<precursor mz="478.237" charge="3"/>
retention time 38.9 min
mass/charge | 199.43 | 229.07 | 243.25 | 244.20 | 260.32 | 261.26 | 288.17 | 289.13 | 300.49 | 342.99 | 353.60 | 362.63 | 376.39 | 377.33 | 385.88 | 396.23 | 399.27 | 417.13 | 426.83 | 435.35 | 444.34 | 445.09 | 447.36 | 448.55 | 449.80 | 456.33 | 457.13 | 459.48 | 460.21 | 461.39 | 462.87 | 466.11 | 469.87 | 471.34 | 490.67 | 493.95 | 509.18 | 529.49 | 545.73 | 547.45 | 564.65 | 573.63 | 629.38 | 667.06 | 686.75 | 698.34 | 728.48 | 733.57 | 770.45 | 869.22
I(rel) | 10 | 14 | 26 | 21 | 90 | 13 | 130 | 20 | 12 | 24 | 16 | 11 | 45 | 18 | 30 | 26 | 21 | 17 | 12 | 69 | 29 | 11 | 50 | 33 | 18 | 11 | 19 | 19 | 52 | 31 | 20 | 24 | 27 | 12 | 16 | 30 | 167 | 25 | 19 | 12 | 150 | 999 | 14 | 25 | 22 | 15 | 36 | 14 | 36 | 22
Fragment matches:
* 260.32 = a2
* 288.17 = b2
* 376.39 = y4
* 385.88 = y8²⁺
* 399.27 = b3-H2O
* 444.34 = b7²⁺
* 447.36 = y5
* 493.95 = b8²⁺
* 509.18 = y10²⁺
* 573.63 = y11²⁺
* 770.45 = y8
Candidate peptides:
#1 TWEFVSHVASGGR (almost certain)
Modifications: none; Formula: C64H93N19O19; Intensity explained: 63%; Cleavages seen: 6 of 12; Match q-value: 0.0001; Neutral mass: 1431.689 Da

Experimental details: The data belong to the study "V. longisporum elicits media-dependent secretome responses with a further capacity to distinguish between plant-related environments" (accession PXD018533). The biological source of the sample is Verticillium longisporum. Conditions of this sample: strain: Vl43; material: culture supernatant (exoproteome); medium: simulated xylem medium; time: 4 days in test medium after 4 days pre-culture. Digestion protease: trypsin. Precursors were fragmented using CID; instrument: LTQ Orbitrap Velos. MS2 resolution: low (0.5 m/z tolerance).